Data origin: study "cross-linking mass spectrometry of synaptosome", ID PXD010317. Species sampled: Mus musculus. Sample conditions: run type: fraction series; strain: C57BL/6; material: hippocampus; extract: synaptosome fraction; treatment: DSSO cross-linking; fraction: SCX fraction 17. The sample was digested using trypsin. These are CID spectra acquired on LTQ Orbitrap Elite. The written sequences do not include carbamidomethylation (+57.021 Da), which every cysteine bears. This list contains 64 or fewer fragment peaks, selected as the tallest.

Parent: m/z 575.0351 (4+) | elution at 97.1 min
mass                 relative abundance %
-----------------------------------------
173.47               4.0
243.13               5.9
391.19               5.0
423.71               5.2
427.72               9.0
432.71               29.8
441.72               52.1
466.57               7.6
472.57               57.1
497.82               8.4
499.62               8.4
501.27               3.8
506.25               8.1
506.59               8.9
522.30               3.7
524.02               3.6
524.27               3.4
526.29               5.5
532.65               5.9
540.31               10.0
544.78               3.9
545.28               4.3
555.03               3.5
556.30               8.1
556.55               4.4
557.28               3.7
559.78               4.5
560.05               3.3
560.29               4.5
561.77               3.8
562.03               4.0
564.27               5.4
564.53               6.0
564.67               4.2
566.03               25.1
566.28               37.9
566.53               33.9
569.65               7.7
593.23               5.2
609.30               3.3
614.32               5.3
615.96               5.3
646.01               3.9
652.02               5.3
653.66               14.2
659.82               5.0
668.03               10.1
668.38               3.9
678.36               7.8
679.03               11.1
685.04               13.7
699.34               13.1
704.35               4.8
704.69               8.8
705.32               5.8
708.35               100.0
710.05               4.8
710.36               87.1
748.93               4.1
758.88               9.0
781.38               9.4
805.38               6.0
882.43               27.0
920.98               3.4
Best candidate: GELHSGSLTPTESIMSLGTHSR 90%
PTMs: none; Precursor error: -0.2 ppm; Matched intensity: 44%; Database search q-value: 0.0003; Neutral mass: 2296.111 Da; Order not shown by the fragments: G1-L8, S13-L17, G18-R22
Fragment ions: y(5) 557.28 | y(10)++ 544.78 | y(11)++ 609.30 | y(12)++ 659.82 | y(13)++ 708.35 | y(13)+++ 472.57 | y(14)++ 758.88 | y(14)+++ 506.25 | b(8) 781.38 | b(8)++ 391.19 | b(9) 882.43 | b(9)++ 441.72 | y(13)-H2O++ 699.34 | b(9)-H2O++ 432.71 | b(16)-H2O++ 805.38 | int EL 243.13 | y(14)+++ isotope 506.59 | y(10)++ isotope 545.28